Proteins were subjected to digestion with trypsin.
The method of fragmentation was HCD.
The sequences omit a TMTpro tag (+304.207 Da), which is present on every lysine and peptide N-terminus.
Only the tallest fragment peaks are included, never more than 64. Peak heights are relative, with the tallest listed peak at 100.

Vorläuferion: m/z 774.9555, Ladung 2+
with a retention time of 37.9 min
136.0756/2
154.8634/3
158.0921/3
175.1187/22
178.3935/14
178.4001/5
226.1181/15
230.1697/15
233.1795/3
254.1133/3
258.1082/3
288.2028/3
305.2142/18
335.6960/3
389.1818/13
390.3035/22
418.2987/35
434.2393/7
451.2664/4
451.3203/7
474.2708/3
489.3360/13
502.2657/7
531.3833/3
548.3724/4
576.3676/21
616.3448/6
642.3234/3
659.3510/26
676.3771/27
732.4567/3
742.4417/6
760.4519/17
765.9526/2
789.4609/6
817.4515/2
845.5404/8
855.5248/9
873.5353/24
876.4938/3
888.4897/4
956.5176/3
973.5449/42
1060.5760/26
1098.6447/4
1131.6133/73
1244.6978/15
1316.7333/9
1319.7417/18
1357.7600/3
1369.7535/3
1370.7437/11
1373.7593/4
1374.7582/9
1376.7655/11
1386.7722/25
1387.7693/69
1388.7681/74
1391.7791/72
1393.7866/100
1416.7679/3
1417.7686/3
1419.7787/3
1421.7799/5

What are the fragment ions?
imm Y at 136.0756, y1-NH3 at 158.0921, y1 at 175.1187, internal PQ at 226.1181, y2 at 288.2028, whole tag at 305.2142, internal PQY at 389.1818, a1 at 390.3035, b1 at 418.2987, y3-NH3 at 434.2393, y3 at 451.2664, b2 at 489.3360, internal IPQY at 502.2657, a3 at 548.3724, b3 at 576.3676, y5-NH3 at 659.3510, y5 at 676.3771, a5 at 732.4567, b5-H2O at 742.4417, b5 at 760.4519, p-H2O^2 at 765.9526, y6 at 789.4609, a6 at 845.5404, b6-H2O at 855.5248, b6 at 873.5353, y7 at 876.4938, y8-NH3 at 956.5176, y8 at 973.5449, y9 at 1060.5760, b8 at 1098.6447, y10 at 1131.6133, b10-NH3 at 1357.7600

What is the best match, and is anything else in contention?
IASPSIPQYLR, probability 0.99

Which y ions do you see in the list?
y1, y2, y3, y5, y6, y7, y8, y9 and y10.